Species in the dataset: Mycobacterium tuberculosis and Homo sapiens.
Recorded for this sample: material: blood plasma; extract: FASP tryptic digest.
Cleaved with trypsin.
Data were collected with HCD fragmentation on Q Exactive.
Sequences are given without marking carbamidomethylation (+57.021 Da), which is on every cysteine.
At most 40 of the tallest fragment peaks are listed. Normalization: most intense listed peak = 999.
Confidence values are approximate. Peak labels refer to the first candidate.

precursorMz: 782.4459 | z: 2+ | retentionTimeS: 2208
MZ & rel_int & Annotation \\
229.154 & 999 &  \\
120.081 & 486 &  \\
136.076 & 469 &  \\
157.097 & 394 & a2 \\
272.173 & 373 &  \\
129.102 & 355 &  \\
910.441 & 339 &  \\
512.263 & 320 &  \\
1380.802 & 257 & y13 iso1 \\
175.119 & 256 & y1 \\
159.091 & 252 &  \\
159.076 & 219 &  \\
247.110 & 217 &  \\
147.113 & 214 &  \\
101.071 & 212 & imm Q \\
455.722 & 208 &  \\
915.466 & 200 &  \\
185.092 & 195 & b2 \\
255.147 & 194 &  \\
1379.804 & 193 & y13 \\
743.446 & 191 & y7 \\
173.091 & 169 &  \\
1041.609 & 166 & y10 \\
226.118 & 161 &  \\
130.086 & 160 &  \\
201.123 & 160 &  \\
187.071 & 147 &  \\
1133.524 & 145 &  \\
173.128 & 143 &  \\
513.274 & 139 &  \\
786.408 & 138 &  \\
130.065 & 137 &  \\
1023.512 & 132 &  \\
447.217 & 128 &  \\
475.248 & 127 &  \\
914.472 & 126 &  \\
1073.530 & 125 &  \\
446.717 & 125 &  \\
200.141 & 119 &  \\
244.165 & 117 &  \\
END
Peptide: SPPQLALNPSALLSR, probability 35% or none of these, probability 65%
Measured neutral mass: 1562.877 Da